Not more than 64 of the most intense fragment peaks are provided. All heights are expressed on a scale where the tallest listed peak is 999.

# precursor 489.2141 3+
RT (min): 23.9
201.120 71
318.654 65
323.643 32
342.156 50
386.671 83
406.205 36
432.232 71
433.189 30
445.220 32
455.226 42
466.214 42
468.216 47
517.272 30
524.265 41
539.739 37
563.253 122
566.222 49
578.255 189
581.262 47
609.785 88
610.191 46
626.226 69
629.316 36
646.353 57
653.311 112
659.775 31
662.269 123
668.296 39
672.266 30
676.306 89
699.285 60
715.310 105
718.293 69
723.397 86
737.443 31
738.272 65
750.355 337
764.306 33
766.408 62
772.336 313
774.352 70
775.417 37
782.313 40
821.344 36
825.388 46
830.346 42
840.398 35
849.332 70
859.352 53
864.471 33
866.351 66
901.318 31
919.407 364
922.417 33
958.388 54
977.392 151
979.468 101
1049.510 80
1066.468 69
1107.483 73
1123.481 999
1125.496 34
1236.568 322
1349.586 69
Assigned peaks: y3 +MQK 406.205 | y5 +GD 578.255 | y6 +H 715.310 | y7 +G 772.336 | y7²⁺ 386.671 | y8 +F 919.407 | y9 +F 1066.468 | y10 +G 1123.481 | y11 +L 1236.568 | y12²⁺ +D 676.306 | y11-H2O²⁺ 609.785 | internal FGH 342.156
Leading candidate: GGDLGFFGHGDMQK
Reliability: secure
Mods: none
Elemental formula: C64H92N18O20S
Calculated monoisotopic mass: 1464.6456 Da
Precursor mass error: -17.1 ppm
Matched intensity: 46%
Cleavages seen: 9 of 13
Organism: Periconia digitata

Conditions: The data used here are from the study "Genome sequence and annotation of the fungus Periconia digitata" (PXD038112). The sample is from Periconia digitata. Conditions of this sample: strain: Y3 (CNCM I-4278); material: mycelium. Protease: trypsin. Measured on timsTOF Pro.